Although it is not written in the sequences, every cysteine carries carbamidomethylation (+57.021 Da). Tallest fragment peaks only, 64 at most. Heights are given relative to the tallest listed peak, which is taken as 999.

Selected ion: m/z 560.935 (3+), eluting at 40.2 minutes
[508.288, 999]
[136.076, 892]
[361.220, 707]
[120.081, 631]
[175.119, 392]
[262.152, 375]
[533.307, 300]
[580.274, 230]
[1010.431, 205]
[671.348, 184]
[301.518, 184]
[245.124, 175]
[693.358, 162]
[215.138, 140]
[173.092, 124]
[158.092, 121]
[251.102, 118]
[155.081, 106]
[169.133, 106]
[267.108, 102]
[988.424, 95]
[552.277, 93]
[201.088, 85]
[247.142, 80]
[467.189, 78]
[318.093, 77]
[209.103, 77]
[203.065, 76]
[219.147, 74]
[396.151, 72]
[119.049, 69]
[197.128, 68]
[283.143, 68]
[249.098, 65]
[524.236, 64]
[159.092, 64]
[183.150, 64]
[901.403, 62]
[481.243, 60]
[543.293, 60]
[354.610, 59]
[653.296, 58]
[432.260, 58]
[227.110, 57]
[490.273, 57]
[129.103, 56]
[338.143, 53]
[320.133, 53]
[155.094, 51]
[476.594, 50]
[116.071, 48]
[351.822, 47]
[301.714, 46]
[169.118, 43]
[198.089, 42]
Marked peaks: [(175.119, "y1"), (262.152, "y2"), (361.220, "y3"), (508.288, "y4"), (671.348, "y5"), (901.403, "y7"), (580.274, "b5"), (693.358, "b6"), (158.092, "y1-NH3"), (245.124, "y2-NH3"), (490.273, "y4-H2O"), (215.138, "a2"), (552.277, "a5"), (203.065, "internal SD"), (209.103, "internal HA"), (219.147, "internal FV-CO"), (247.142, "internal FV"), (249.098, "internal EH-H2O"), (267.108, "internal EH"), (318.093, "internal SDD"), (320.133, "internal EHA-H2O"), (338.143, "internal EHA"), (396.151, "internal EEH"), (467.189, "internal EEHA"), (120.081, "F immonium"), (136.076, "Y immonium")]
Match: LEEHALSDDYFVSR
Confidence in the match: 0.99
Next best: nothing close
Intensity explained: 71%
Bonds covered: 8 of 13
Observed mass: 1679.783 Da

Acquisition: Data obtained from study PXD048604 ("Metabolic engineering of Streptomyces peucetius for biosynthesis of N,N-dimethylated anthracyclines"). The biological source of the sample is Streptomyces peucetius subsp. caesius. The protease used was trypsin. The mass spectrometer used was Q Exactive HF, with HCD as the fragmentation method.